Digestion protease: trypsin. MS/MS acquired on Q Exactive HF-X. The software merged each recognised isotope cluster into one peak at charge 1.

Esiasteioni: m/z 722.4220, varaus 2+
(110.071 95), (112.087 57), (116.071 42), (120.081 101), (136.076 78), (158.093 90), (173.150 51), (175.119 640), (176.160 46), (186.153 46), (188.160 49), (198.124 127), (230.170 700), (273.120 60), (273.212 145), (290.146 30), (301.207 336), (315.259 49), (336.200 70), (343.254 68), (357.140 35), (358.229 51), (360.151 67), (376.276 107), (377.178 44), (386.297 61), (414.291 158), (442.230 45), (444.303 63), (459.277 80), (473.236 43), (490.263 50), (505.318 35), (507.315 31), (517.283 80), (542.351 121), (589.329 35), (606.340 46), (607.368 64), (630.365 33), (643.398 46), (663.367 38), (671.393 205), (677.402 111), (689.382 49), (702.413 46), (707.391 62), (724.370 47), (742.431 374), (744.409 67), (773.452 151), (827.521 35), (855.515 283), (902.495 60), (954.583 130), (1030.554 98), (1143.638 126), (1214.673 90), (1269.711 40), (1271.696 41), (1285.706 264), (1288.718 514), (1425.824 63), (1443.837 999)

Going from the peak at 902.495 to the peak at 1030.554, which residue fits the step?
A gap of 128.059 fits glutamine (Q), residue mass 128.059.

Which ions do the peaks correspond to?
imm(R-NH3) (112.087) | y1-NH3 (158.093) | y1 (175.119) | cleaved tag (230.170) | y2-NH3 (273.120) | a1 (273.212) | y2 (290.146) | b1 (301.207) | y3-NH3 (360.151) | y3 (377.178) | a2 (386.297) | b2 (414.291) | LQEA internal (442.230) | y4-NH3 (473.236) | y4 (490.263) | b3 (542.351) | y5 (589.329) | a4 (643.398) | b4 (671.393) | y6 (702.413) | b5 (742.431) | y7 (773.452) | a6 (827.521) | b6 (855.515) | y8 (902.495) | b7 (954.583) | y9 (1030.554) | y10 (1143.638) | p (1443.837)

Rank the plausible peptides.
  (tmt)-ALQEALVLSDR	99%

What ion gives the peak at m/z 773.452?
For m/z 773.452, the assignment is y7: the last 7 residues (ALVLSDR), charge 1+.

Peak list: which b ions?
b1, b2, b3, b4, b5, b6 and b7.

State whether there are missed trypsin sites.
The peptide contains none.